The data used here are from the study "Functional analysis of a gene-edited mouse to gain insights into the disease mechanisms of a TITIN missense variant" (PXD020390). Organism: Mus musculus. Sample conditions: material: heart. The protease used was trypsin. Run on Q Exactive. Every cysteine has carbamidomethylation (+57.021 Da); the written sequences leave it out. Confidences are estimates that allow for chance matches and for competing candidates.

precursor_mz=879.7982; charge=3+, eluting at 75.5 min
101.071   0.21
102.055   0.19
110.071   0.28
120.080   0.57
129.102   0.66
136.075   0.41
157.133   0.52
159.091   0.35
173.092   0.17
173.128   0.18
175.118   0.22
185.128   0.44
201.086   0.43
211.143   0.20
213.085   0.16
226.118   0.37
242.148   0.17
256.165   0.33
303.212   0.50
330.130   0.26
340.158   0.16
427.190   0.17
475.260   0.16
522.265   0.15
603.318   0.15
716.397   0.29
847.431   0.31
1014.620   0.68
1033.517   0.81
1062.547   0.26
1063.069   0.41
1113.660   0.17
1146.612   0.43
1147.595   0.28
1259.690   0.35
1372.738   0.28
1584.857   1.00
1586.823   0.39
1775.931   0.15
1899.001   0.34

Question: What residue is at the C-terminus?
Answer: Arginine [R].

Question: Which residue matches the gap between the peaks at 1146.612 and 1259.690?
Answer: A difference of 113.078 is observed; it matches leucine or isoleucine (L/I), residue mass 113.084.

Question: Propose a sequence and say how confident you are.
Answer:
- ALAEEPQNSLPDIIIWMLQGDKR: high

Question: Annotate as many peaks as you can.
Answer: 101.071 immonium Q, 102.055 immonium E, 157.133 a2, 159.091 immonium W, 173.092 internal AE-CO, 175.118 y1, 185.128 b2, 201.086 internal AE, 211.143 internal LP, 213.085 internal PD, 226.118 internal PQ, 242.148 internal LQ, 256.165 b3, 303.212 y2, 330.130 internal AEE, 340.158 internal PQN, 427.190 internal PQNS, 475.260 y4, 603.318 y5, 716.397 y6, 847.431 y7, 1033.517 y8, 1062.547 y18 2+, 1146.612 y9, 1259.690 y10, 1584.857 y13, 1586.823 b15-H2O, 1899.001 y16